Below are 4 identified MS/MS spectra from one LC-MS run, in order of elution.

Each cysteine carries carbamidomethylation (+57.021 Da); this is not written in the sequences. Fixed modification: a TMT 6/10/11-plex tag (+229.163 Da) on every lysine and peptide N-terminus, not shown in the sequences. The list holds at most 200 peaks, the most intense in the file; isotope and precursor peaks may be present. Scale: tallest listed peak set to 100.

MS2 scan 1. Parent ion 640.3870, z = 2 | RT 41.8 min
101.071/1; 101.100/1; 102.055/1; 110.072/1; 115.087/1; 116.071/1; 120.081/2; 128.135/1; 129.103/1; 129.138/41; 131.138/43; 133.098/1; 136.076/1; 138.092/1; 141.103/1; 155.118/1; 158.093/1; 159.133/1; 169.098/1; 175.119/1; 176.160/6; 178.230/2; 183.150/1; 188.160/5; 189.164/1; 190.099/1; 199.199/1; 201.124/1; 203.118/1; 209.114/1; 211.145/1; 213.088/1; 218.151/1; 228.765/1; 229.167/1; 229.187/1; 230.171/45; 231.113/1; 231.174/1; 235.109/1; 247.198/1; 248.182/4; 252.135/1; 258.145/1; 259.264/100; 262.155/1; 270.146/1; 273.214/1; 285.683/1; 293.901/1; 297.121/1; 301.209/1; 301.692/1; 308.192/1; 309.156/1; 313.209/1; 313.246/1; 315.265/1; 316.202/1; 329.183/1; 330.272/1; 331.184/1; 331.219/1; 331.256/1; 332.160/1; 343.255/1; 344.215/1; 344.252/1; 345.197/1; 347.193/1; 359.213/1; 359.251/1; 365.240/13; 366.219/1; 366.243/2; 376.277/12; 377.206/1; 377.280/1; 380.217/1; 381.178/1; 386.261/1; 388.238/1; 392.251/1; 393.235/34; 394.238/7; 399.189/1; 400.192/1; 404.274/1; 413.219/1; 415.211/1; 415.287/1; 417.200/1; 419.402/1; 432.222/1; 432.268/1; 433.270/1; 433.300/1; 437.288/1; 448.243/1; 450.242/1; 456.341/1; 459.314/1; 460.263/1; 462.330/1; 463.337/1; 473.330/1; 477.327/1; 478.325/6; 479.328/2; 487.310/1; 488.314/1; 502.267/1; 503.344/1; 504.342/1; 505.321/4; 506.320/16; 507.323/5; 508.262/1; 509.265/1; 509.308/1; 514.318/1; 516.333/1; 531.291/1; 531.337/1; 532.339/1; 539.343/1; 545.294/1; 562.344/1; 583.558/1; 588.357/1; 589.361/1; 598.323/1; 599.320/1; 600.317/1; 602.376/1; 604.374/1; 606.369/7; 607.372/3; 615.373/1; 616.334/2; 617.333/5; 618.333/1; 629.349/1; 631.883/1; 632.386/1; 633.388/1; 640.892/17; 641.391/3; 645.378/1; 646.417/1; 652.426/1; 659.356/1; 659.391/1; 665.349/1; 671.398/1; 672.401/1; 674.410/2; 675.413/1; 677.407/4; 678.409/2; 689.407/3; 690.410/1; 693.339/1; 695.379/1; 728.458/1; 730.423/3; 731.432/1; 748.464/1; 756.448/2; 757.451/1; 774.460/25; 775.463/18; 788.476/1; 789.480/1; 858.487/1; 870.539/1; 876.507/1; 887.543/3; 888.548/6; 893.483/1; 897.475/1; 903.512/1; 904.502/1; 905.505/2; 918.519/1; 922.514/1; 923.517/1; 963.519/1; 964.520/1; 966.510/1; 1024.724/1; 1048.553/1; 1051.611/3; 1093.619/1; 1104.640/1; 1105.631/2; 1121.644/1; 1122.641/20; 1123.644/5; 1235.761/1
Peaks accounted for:
- y1 +K, 376.277
- y2 +E, 505.321
- y3 +T, 606.369
- y4 +A, 677.407
- y5 +P, 774.460
- y6 +L, 887.543
- b1 +Y, 393.235
- b2 +L, 506.320
- b4 +PA, 674.410
- b6 +TE, 904.502
- y1-17, 359.251
- y2-18, 487.310
- y3-18, 588.357
- y4-18, 659.391
- y5-18, 756.448
- a1, 365.240
- a2, 478.325
- a4, 646.417
- a6, 876.507
- PAT-18 internal, 252.135
- PAT internal, 270.146
- PATE internal, 399.189
- Imm-E, 102.055
- Imm-Y, 136.076
- tag ion, 230.171
- reporter ion, 128.135
- reporter ion, 129.138
- reporter ion, 131.138
- tag ion M+1, 231.174
- a1 M+1, 366.243
- y1 M+1, 377.280
- b1 M+1, 394.238
- PATE internal M+1, 400.192
- a2 M+1, 479.328
- y2-18 M+1, 488.314
- b2 M+1, 507.323
- y3-18 M+1, 589.361
- y3 M+1, 607.372
- b4 M+1, 675.413
- y4 M+1, 678.409
- y5-18 M+1, 757.451
- y5 M+1, 775.463
Proposed peptides:
#1 YLPATEK, 99%

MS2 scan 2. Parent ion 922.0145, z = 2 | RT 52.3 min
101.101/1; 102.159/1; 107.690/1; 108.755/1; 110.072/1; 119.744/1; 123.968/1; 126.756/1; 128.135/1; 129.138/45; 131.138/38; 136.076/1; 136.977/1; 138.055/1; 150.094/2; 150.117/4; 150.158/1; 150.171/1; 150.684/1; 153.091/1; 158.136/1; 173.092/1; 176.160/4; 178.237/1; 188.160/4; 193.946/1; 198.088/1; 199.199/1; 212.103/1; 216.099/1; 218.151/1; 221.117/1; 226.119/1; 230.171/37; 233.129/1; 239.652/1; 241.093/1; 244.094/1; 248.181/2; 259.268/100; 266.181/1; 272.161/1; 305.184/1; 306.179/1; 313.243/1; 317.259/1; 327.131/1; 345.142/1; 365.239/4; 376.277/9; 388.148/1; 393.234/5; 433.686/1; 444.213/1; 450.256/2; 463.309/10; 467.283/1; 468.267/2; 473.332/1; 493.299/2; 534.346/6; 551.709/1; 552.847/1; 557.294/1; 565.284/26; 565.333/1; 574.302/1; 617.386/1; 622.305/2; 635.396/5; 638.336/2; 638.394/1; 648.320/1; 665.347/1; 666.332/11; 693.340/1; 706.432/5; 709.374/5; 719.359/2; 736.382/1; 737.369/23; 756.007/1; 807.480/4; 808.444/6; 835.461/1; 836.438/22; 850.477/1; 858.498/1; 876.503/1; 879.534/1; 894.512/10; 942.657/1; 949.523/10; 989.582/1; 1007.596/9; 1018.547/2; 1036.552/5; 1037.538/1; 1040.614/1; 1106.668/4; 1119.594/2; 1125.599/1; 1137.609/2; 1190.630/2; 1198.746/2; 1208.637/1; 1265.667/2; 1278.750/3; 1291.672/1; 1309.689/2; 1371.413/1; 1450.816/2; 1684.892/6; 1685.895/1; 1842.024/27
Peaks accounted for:
- y1 +K, 376.277
- y2 +S, 463.309
- y3 +A, 534.346
- y4 +T, 635.396
- y5 +A, 706.432
- y6 +T, 807.480
- y7 +S, 894.512
- y8 +L, 1007.596
- y9 +V, 1106.668
- y11 +TA, 1278.750
- b1 +Y, 393.234
- b2 +G, 450.256
- b3 +D, 565.284
- b4 +T, 666.332
- b5 +A, 737.369
- b6 +V, 836.438
- b7 +L, 949.523
- b8 +S, 1036.552
- b9 +T, 1137.609
- b10 +A, 1208.637
- b11 +T, 1309.689
- y4-18, 617.386
- y7-18, 876.503
- y8-18, 989.582
- b4-18, 648.320
- b5-18, 719.359
- b8-18, 1018.547
- b9-18, 1119.594
- b10-18, 1190.630
- b11-18, 1291.672
- a1, 365.239
- a4, 638.336
- a5, 709.374
- a6, 808.444
- TA internal, 173.092
- TAV internal, 272.161
- GDTA internal, 345.142
- Imm-Y, 136.076
- tag ion, 230.171
- reporter ion, 128.135
- reporter ion, 129.138
- reporter ion, 131.138
Proposed peptides:
#1 YGDTAVLSTATASK, 99%

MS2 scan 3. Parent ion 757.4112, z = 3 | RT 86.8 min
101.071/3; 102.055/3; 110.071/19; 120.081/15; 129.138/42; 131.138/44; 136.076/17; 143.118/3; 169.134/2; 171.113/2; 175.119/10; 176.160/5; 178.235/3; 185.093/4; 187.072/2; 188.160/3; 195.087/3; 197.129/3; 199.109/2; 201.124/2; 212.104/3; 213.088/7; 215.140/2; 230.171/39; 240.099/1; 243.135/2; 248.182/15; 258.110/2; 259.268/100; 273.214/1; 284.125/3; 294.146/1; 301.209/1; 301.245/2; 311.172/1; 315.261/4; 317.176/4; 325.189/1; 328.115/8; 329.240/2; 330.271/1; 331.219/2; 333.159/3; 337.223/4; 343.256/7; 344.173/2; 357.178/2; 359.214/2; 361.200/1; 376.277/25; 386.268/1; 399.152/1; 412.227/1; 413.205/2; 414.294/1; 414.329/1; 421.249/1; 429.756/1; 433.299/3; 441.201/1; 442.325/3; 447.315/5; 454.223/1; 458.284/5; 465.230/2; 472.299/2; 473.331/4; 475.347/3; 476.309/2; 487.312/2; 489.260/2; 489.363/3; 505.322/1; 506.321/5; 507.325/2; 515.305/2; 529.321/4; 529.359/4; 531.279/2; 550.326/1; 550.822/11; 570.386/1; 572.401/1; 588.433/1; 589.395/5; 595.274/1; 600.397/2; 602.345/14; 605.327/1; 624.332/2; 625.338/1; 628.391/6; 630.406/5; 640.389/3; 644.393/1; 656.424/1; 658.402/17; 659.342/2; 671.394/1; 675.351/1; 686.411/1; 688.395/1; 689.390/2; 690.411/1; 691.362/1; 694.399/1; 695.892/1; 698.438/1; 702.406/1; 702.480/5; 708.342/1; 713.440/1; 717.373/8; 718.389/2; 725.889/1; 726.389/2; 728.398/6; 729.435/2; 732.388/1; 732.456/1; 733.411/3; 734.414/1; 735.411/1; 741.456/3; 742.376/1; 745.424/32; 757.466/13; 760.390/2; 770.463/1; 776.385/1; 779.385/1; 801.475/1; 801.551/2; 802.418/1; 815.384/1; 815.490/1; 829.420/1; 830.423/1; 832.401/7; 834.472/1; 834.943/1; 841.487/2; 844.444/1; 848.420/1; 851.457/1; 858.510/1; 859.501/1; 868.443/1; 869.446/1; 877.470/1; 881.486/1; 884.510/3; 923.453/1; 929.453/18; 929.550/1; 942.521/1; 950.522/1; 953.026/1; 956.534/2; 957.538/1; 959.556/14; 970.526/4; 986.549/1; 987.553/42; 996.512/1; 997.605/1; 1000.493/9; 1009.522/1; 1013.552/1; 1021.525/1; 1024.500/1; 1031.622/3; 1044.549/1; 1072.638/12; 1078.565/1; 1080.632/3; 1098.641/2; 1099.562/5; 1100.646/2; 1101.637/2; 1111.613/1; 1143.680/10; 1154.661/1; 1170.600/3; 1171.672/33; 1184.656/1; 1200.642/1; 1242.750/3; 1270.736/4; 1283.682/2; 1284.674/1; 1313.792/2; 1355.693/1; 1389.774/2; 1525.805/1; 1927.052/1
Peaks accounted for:
- y1 +R, 175.119
- y2 +W, 361.200
- y3 +Q, 489.260
- y4 +I, 602.345
- y5 +D, 717.373
- y6 +D, 832.401
- y7 +P, 929.453
- y7^2+, 465.230
- y8 +A, 1000.493
- y9 +V, 1099.562
- y10 +A, 1170.600
- y11 +L, 1283.682
- y13 +IE, 1525.805
- b4, 745.424
- b5 +I, 858.510
- b5^2+, 429.756
- b6 +E, 987.553
- b7 +L, 1100.646
- b7^2+, 550.822
- b8 +A, 1171.672
- b9 +V, 1270.736
- b10^2+ +A, 671.394
- b13^2+ +PDD, 834.943
- y2-17, 344.173
- b4-17, 728.398
- b5-17, 841.487
- b5-17^2+, 421.249
- b6-17, 970.526
- a6, 959.556
- a7, 1072.638
- a8, 1143.680
- a9, 1242.750
- APD internal, 284.125
- PDD internal, 328.115
- DIQ internal, 357.178
- APDD internal, 399.152
- PDDI internal, 441.201
- Imm-Q, 101.071
- Imm-E, 102.055
- Imm-F, 120.081
- tag ion, 230.171
- reporter ion, 129.138
- reporter ion, 131.138
Proposed peptides:
#1 RFPDIELAVAPDDIQWR, 99%

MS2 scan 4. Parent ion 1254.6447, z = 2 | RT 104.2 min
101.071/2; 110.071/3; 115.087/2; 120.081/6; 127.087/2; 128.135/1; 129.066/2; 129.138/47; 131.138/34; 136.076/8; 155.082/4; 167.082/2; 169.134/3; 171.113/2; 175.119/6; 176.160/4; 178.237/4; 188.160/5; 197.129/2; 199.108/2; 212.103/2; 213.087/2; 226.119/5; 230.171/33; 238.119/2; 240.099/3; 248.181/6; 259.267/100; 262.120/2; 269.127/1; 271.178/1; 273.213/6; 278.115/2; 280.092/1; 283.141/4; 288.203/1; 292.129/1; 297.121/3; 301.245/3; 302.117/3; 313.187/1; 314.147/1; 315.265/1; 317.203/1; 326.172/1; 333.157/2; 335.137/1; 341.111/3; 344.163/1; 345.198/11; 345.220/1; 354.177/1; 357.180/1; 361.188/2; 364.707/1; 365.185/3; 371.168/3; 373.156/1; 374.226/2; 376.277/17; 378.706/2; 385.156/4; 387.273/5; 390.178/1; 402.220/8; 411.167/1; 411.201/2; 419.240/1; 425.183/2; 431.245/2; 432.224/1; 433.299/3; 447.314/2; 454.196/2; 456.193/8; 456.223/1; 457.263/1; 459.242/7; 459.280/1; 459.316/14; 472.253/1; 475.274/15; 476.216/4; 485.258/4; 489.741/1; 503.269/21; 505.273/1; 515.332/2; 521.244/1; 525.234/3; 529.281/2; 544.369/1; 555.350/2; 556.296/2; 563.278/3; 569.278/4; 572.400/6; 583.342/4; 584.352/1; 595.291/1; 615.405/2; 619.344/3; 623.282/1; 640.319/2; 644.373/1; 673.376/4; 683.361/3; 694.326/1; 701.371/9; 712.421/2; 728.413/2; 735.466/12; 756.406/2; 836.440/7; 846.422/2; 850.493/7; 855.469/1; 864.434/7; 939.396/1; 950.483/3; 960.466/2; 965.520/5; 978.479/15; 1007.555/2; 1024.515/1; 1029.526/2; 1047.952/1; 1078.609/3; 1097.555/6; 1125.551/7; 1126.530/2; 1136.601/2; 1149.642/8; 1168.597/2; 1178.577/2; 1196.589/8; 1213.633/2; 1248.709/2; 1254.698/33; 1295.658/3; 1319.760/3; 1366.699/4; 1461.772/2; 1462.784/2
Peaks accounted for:
- y1 +K, 376.277
- y6, 1029.526
- y8 +AI, 1213.633
- b1 +D, 345.198
- b2 +G, 402.220
- b3 +T, 503.269
- b5 +PT, 701.371
- b6 +Y, 864.434
- b7 +N, 978.479
- b8 +F, 1125.551
- b9 +A, 1196.589
- b10 +V, 1295.658
- b11 +A, 1366.699
- y2-64, 459.316
- y3-64, 572.400
- y4-64, 735.466
- y5-64, 850.493
- y6-64, 965.520
- y7-64, 1078.609
- y8-64, 1149.642
- y9-64, 1248.709
- b3-18, 485.258
- b5-18, 683.361
- b6-18, 846.422
- b7-18, 960.466
- b9-18, 1178.577
- b12-18, 1461.772
- a1, 317.203
- a2, 374.226
- a3, 475.274
- a5, 673.376
- a6, 836.440
- a7, 950.483
- a8, 1097.555
- a9, 1168.597
- NFA internal, 333.157
- GTPT internal, 357.180
- YNF internal, 425.183
- NFAV internal, 432.224
- PTYN internal, 476.216
- PTYNF internal, 623.282
- PTYNFA internal, 694.326
- Imm-F, 120.081
- Imm-Y, 136.076
- tag ion, 230.171
- reporter ion, 128.135
- reporter ion, 129.138
- reporter ion, 131.138
- b12-18 M+1, 1462.784
Proposed peptides:
#1 DGTPTYNFAVAIDDYLM(+15.99)K, 99%

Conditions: Taxon: Bacillus subtilis PY79. Experimental condition: strain: PY79; material: mature spores; extract: high pH reversed-phase peptide fraction; fraction: 4. The protease here was trypsin. Tandem mass spectra were obtained on Orbitrap Fusion.